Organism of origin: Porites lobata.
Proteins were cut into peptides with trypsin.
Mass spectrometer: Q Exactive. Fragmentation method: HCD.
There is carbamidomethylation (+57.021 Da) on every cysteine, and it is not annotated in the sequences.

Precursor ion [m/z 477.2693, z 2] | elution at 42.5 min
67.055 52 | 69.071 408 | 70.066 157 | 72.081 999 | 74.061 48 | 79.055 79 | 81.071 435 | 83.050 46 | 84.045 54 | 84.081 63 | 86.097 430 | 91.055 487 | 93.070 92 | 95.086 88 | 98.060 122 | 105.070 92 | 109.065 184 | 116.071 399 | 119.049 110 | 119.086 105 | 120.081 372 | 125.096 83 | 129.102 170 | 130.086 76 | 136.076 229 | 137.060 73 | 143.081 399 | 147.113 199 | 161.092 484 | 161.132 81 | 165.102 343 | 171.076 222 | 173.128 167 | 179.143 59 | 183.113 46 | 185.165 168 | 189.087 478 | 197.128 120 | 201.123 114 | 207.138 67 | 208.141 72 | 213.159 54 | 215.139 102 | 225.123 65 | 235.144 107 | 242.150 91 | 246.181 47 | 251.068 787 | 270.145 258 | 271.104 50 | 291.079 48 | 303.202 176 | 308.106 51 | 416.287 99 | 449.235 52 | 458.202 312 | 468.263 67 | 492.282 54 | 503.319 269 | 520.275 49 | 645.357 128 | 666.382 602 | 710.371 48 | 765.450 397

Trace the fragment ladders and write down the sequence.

Precursor m/z 477.2693 at 2+ works out to 952.524 Da neutral mass.

Stepping through the y ions from the C-terminus, beginning from water plus a proton (19.018):
y1 147.113: +128.095 = K
y2 246.181: +99.068 = V
y3 303.202: +57.021 = G
y4 416.287: +113.085 = L/I
y5 503.319: +87.032 = S
y6 666.382: +163.063 = Y
y7 765.450: +99.068 = V
Gap between the last y ion and the whole peptide (MH+): 188.08 = a gap consistent with G + M, or S + T

So far the sequence reads [188.08]VYSLGVK, with masses in place of the unread parts. Any L could be I.

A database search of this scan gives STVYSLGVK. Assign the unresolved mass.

- ST: calculated 188.080, observed 188.08
Peptide mass: 952.523 Da (calculated).

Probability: 99%
Peak assignments: V immonium (72.081), y6 (666.382), a2 (161.092), b2 (189.087), L/I immonium (86.097), y7 (765.450), y5 (503.319), b3-H2O (270.145), Y immonium (136.076), b2-H2O (171.076), y1 (147.113), y3 (303.202), y1-H2O (129.102), int TV-CO (173.128), int TV (201.123), y4 (416.287), y1-NH3 (130.086), prec-H2O^2 (468.263), K-NH3 immonium (84.081), T immonium (74.061), y2 (246.181), int TV-H2O (183.113)